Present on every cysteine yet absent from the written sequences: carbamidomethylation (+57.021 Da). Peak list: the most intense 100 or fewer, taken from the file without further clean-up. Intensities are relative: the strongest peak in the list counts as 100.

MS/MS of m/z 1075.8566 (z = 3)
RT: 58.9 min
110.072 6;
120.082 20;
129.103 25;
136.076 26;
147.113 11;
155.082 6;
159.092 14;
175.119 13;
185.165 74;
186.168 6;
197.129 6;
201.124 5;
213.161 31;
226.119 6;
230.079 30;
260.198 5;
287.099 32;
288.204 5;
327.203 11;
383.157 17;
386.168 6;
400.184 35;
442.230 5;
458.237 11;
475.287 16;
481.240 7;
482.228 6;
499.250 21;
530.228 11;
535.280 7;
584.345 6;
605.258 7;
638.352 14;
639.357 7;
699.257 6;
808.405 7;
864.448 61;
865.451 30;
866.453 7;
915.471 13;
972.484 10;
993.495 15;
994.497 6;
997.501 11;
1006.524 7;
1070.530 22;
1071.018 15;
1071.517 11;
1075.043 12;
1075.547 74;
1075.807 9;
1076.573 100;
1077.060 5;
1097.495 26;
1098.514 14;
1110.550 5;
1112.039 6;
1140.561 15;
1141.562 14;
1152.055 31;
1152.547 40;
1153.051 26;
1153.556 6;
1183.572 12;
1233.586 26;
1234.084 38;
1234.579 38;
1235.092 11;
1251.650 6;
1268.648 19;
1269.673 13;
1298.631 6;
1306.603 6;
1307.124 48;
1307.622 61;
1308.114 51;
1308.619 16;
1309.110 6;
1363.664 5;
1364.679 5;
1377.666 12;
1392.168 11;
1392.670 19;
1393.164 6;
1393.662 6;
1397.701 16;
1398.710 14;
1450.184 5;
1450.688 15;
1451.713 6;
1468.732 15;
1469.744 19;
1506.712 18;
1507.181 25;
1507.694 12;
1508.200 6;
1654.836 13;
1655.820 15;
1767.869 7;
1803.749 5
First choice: VINDGLFYYEQDLWAEKFEPEYSQIK as its M+1 isotope, 90%
Chemical formula: C152H214N32O46; Calculated monoisotopic mass: 3223.5390 Da; Bonds covered: 20 of 25; Taxon: Homo sapiens; Neutral mass: 3224.548 Da (M+1 peak)
Annotated peaks: {"185.165": "a2", "864.448": "y7", "1307.622": "y20^2 isotope", "1308.114": "y20^2 2nd isotope", "1307.124": "y20^2", "1152.547": "y18^2 isotope", "1234.084": "y19^2 isotope", "1234.579": "y19^2 2nd isotope", "400.184": "internal-INDG", "287.099": "internal-NDG", "1152.055": "y18^2", "213.161": "b2", "230.079": "internal-ND", "865.451": "y7 isotope", "136.076": "Y immonium", "1153.051": "y18^2 2nd isotope", "1233.586": "y19^2", "129.103": "y1-18", "1070.530": "y17^2", "499.250": "b5", "120.082": "F immonium", "1469.744": "y12 isotope", "1268.648": "y10", "1392.670": "y22^2 isotope", "1506.712": "y24^2", "1397.701": "y11", "1308.619": "y20^2 3rd isotope", "475.287": "y4", "1468.732": "y12", "993.495": "y8", "1140.561": "y9", "1141.562": "y9 isotope", "1398.710": "y11 isotope", "638.352": "y5", "159.092": "W immonium", "1654.836": "y13", "997.501": "y16-17^2", "327.203": "b3", "1392.168": "y22^2", "147.113": "y1", "866.453": "y7 2nd isotope", "639.357": "y5 isotope", "1767.869": "y14", "481.240": "b5-18", "605.258": "internal-PEYSQ", "1393.164": "y22^2 2nd isotope", "1153.556": "y18^2 3rd isotope", "1451.713": "y12-17", "1393.662": "y22^2 3rd isotope", "186.168": "a2 isotope", "994.497": "y8 isotope", "482.228": "b5-17", "1251.650": "y10-17", "442.230": "b4", "260.198": "y2", "1363.664": "y21^2"}

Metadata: The sample originates from Homo sapiens. The sample was digested using trypsin. How were the ions fragmented? By HCD.